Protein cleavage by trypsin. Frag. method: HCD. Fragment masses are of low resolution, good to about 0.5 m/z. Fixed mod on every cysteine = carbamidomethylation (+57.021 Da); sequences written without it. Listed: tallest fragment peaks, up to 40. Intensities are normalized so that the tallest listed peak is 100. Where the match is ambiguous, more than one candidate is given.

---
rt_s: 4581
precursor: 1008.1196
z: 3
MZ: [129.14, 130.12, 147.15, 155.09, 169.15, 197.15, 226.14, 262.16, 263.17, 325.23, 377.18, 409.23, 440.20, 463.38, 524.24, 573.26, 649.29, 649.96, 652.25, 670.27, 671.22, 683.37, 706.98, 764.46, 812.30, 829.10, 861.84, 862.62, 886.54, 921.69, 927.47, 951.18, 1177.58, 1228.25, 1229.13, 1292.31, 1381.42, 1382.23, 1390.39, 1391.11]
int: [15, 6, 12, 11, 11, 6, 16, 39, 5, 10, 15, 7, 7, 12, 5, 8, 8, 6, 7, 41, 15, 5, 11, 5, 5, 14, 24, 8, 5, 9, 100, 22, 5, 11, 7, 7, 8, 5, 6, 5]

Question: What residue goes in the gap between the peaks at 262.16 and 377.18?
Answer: The distance between the peaks is 115.02, which fits the residue mass of aspartate (D), 115.03.

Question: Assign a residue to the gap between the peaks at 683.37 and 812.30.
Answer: The distance between the peaks is 128.93, which fits the residue mass of glutamate (E), 129.04.

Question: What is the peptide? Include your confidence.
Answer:
- ATAPVKDEYEFDEDDEQDRVPPVDDK (prob. 99%)

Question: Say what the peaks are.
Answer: 147.15 y1, 262.16 y2, 377.18 y3, 573.26 y5, 670.27 y6, 463.38 y8++, 649.29 y11++, 706.98 y12++, 764.46 y13++, 829.10 y14++, 886.54 y15++, 1228.25 y20++, 1292.31 y21++, 861.84 y21+++, 1390.39 y23++, 927.47 y23+++, 440.20 b5, 683.37 b7, 812.30 b8, 129.14 y1-H2O, 652.25 y6-H2O, 155.09 b2-H2O, 226.14 b3-H2O, 951.18 y16-H2O++ or y24+++, 1381.42 b24++ or y23-H2O++, 671.22 y6 isotope

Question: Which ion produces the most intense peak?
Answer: The ion observed at m/z 927.47 is y23+++. It represents the last 23 residues (PVKDEYEFDEDDEQDRVPPVDDK), charge 3+.

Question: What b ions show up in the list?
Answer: b5, b7 and b8.

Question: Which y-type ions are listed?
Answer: y1, y2, y3, y5, y6, y8, y11, y12, y13, y14, y15, y20, y21 and y23.